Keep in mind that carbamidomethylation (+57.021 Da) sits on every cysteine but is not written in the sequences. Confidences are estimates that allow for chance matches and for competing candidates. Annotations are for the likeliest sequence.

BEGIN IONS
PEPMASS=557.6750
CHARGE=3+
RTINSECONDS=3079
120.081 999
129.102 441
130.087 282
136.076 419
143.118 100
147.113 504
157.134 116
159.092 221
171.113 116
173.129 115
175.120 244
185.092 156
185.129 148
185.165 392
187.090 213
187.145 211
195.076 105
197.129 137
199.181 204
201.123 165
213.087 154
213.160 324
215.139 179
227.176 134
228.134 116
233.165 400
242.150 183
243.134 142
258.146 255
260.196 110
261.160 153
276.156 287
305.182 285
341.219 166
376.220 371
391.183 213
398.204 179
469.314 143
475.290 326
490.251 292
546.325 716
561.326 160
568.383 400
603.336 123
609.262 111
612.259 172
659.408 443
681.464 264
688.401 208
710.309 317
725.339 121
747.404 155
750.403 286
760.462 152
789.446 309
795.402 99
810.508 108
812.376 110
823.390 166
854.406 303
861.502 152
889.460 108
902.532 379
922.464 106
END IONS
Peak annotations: 129.102 -> y1-H2O; 130.087 -> y1-NH3; 147.113 -> y1; 228.134 -> VAG internal; 242.150 -> AVA internal; 305.182 -> y3; 341.219 -> VQL internal; 376.220 -> y4; 469.314 -> b4; 475.290 -> y5; 546.325 -> y6; 568.383 -> b5; 659.408 -> y7; 681.464 -> b6; 760.462 -> y8; 810.508 -> b7; 861.502 -> y9
Top hit: KVQLVIETTLAVAGTK, high
Molecular formula: C75H135N19O23
Calculated mass: 1669.9978 Da
Intensity explained: 33%
Cleavages seen: 11 of 15
Observed mass: 1670.003 Da
Stretches of unproven order: K1-L4, G14-T15

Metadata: Peptides were generated by digestion with trypsin. Note that fragmentation was by HCD.